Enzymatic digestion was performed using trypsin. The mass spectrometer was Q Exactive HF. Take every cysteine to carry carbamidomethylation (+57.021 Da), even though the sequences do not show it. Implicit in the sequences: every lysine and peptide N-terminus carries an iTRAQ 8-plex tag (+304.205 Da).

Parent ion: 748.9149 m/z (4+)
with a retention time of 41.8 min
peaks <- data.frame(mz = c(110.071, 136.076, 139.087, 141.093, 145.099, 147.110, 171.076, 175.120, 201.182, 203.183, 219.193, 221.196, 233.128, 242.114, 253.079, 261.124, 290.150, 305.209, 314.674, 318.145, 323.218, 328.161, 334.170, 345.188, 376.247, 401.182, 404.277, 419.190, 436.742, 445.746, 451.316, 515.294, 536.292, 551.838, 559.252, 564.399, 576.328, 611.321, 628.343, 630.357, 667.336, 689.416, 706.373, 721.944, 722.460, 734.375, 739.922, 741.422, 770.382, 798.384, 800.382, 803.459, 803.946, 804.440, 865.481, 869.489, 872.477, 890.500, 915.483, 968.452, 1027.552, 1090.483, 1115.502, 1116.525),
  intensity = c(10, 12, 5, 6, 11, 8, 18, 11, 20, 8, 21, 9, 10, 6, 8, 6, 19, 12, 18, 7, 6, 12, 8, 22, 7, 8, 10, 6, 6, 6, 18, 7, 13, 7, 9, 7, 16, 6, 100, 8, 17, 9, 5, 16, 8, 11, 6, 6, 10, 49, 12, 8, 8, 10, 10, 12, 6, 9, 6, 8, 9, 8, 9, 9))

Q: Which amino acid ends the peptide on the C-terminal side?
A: Lysine, K.

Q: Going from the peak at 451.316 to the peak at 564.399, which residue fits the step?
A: Gap: 113.083 | Match: leucine or isoleucine (L/I) | Residue mass: 113.084

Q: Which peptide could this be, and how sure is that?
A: AAELNSPYLGDDPAKYDLK - 99%

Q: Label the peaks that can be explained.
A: [(451.316, "y1"), (576.328, "b3"), (721.944, "y7^2"), (136.076, "imm(Y)"), (865.481, "y10^2"), (890.500, "b6"), (689.416, "b4"), (803.459, "b5"), (564.399, "y2"), (376.247, "b1"), (872.477, "b6-H2O")]

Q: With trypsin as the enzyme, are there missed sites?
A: 1 in total, after K15.

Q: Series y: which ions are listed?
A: y1, y2, y7 and y10.

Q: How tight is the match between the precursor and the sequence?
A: theoretical_mz=748.9153; error=-0.5 ppm.